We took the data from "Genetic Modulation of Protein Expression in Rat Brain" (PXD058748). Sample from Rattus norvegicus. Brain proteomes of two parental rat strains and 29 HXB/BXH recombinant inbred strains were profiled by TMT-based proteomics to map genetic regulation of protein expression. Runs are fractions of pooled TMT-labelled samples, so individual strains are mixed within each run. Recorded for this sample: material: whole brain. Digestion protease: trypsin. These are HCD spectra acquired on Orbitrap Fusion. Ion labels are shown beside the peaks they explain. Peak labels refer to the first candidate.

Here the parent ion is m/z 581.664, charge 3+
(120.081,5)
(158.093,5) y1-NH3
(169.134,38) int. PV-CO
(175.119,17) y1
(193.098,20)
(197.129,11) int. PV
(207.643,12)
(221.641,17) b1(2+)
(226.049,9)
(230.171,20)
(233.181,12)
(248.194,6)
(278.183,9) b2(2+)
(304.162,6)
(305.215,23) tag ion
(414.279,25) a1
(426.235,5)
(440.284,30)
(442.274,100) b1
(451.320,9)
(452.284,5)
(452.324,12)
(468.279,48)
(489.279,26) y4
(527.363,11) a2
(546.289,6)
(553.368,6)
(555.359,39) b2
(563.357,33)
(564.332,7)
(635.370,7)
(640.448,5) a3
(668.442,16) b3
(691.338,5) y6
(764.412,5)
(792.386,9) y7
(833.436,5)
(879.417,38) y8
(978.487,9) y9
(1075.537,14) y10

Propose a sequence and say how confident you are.
* [TMTpro]-HLLPVSTSDLSNR	0.99
Probable second peptide in the scan: [TMTpro]-TGTAEM[Oxidation]SSILEER (3+), giving y2 304.162, y4 546.289, b3 564.332, b4 635.370, b5 764.412, y7 833.436